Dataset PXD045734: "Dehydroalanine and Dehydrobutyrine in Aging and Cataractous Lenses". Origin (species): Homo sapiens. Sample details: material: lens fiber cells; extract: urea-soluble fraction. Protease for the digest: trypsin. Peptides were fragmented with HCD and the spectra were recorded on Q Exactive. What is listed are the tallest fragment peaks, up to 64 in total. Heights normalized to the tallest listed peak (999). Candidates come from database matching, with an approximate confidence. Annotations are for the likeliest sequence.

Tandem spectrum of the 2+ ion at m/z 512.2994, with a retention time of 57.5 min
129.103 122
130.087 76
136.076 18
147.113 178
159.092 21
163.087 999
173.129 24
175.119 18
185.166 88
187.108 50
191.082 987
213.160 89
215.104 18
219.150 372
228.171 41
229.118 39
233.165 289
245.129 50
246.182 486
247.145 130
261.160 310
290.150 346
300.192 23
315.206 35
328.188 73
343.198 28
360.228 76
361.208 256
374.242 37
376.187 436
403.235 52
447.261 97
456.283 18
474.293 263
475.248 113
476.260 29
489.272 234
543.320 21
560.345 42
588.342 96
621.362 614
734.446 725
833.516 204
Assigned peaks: y1+ +K (147.113) | y2+ +V (246.182) | y3+ +D (361.208) | y4+ +L (474.293) | y5+ +F (621.362) | y6+ +I (734.446) | y7+ +V (833.516) | b1+ +(carb)-F (191.082) | b2+ +V (290.150) | b3+ +I (403.235) | y1-H2O+ (129.103) | y1-NH3+ (130.087) | y2-H2O+ (228.171) | y3-H2O+ (343.198) | y4-H2O+ (456.283) | a1+ (163.087) | VI-CO internal (185.166) | DV-CO internal (187.108) | VI internal (213.160) | DV internal (215.104) | LD internal (229.118) | IF-CO internal (233.165) | IF internal (261.160) | LDV internal (328.188) | VIF internal (360.228) | IFL internal (374.242) | FLD internal (376.187) | IFLD internal (489.272)
Interpretation: (carb)-FVIFLDVK
Match confidence: highly likely
Other contenders: nothing close
Modifications: carbamylation on the N-terminus
Mass error: +4.1 ppm
Bonds covered: 7 of 7
Protein match: Alpha-crystallin A chain (CRYAA, P02489)
Position in protein: 71-78
Measured neutral mass: 1022.584 Da
Residues whose order the peaks leave open: none